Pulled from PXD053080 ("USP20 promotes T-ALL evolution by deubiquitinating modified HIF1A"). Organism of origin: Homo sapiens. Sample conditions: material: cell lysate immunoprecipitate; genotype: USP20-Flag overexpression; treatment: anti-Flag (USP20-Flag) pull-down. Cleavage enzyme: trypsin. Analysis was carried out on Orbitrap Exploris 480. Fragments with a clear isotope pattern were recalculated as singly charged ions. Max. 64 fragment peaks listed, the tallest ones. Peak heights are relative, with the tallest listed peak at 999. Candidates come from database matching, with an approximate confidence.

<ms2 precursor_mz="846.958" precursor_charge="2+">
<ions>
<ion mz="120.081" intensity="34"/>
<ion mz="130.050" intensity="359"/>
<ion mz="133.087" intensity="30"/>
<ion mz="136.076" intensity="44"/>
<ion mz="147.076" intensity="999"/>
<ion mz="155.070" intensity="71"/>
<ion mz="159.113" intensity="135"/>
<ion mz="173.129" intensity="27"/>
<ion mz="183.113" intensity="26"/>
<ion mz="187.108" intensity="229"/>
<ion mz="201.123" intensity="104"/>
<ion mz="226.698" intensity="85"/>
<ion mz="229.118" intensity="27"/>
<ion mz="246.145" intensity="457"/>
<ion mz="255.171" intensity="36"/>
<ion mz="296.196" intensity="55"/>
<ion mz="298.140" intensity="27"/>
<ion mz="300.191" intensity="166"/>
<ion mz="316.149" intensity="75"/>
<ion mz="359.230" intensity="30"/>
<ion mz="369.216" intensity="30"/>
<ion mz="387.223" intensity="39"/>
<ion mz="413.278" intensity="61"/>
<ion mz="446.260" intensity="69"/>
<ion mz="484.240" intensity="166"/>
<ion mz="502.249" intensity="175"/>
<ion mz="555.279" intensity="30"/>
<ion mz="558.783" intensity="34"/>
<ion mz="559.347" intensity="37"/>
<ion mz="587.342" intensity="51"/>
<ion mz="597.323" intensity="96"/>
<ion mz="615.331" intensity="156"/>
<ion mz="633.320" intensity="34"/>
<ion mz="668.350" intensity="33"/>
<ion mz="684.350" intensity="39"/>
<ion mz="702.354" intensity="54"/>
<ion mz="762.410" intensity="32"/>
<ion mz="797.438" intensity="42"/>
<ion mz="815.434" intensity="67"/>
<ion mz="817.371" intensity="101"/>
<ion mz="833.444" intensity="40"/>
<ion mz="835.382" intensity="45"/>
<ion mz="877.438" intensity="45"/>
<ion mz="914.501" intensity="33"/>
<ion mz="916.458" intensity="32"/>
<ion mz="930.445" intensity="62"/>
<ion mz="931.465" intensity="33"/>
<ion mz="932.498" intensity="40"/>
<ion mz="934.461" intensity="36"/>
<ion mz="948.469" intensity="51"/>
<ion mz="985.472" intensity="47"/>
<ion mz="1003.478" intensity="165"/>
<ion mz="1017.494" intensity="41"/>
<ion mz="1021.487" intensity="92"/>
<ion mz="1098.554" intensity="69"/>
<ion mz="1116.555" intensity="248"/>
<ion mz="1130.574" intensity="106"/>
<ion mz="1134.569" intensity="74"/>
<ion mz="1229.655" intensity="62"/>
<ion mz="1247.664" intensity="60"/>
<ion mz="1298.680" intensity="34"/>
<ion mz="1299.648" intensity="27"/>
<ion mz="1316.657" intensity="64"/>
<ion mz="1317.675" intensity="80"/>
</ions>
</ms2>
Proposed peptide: SVISDIFDGSILSLVQ
Assignment confidence: 99%
Other contenders: n/a
Mods: none; Calculated monoisotopic mass: 1691.8982 Da; Explained intensity: 76%; Backbone bonds with an ion: 14 of 15; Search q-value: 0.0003; Termini: one end was not made by the enzyme
Explained peaks: [(147.076, "y1"), (246.145, "y2"), (130.050, "y1-NH3"), (1116.555, "b11-H2O"), (187.108, "b2"), (502.249, "b5"), (484.240, "b5-H2O"), (300.191, "b3"), (1003.478, "b10-H2O"), (615.331, "b6"), (159.113, "a2"), (201.123, "internal-IS"), (597.323, "b6-H2O"), (1021.487, "b10"), (316.149, "internal-ISD"), (1134.569, "b11"), (446.260, "y4"), (1316.657, "b13-H2O"), (1229.655, "b12-H2O"), (413.278, "internal-LSLV"), (1247.664, "b12"), (587.342, "a6"), (877.438, "b8"), (387.223, "b4"), (559.347, "y5"), (934.461, "b9"), (120.081, "imm. F"), (914.501, "y9-NH3"), (916.458, "b9-H2O"), (762.410, "b7"), (359.230, "y3"), (369.216, "b4-H2O"), (229.118, "y2-NH3"), (298.140, "internal-ISD-H2O"), (173.129, "internal-IS-CO"), (183.113, "internal-IS-H2O")]